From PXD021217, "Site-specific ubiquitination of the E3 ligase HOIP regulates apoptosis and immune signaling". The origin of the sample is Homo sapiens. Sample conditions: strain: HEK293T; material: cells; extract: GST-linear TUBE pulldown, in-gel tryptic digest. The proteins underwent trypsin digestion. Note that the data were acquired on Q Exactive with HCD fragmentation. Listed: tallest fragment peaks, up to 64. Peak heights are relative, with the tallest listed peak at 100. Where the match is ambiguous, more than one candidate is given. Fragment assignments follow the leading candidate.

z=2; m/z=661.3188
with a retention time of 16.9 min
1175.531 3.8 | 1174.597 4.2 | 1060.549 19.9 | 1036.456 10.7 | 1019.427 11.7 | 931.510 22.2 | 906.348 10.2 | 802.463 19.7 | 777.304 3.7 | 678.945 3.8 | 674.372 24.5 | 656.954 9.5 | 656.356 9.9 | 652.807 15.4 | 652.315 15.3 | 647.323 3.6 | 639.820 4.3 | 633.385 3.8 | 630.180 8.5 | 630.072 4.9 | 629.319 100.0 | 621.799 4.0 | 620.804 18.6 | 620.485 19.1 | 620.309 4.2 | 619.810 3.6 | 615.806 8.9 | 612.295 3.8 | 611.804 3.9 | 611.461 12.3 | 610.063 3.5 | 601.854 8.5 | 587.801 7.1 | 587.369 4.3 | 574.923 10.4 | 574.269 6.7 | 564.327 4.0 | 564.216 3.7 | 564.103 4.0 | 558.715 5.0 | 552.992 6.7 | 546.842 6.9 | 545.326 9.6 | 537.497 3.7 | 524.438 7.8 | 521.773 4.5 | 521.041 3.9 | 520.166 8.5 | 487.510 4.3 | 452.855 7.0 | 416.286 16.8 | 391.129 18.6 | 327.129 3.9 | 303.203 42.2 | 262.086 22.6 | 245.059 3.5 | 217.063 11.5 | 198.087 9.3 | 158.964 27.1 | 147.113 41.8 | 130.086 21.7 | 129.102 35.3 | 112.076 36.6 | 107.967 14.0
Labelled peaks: y_1 +K 147.113, y_2 +K[Formyl] 303.203, y_3 +L 416.286, y_4 +E 545.326, y_5 +E 674.372, y_6 +K 802.463, y_7 +E 931.510, y_8 +E 1060.549, y_9 +N 1174.597, y_9^2+ 587.801, b_2 +M[Oxidation]N 262.086, b_3 +E 391.129, b_4 +E 520.166, b_6 +KE 777.304, b_7 +E 906.348, b_8 +L 1019.427, b_9 +K[Formyl] 1175.531, y_1-18 129.102, y_1-17 130.086, y_5-18 656.356, y_8-18^2+ 521.773, b_2-64 198.087, b_2-17 245.059, b_3-64 327.129, precursor-64^2+ 629.319, precursor-18^2+ 652.315, precursor-17^2+ 652.807
Best hit: M[Oxidation]NEEKEELK[Formyl]K
Est. probability: 0.90
Molecular formula: C54H92N14O22S | Precursor error: -0.1 ppm | Share of listed intensity explained: 62% | Bonds covered: 9 of 9 | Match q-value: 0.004 | From protein: TNFAIP3-interacting protein 1 (TNIP1, Q15025) | Organism: Homo sapiens | Precursor neutral mass: 1320.623 Da | Stretches of unproven order: none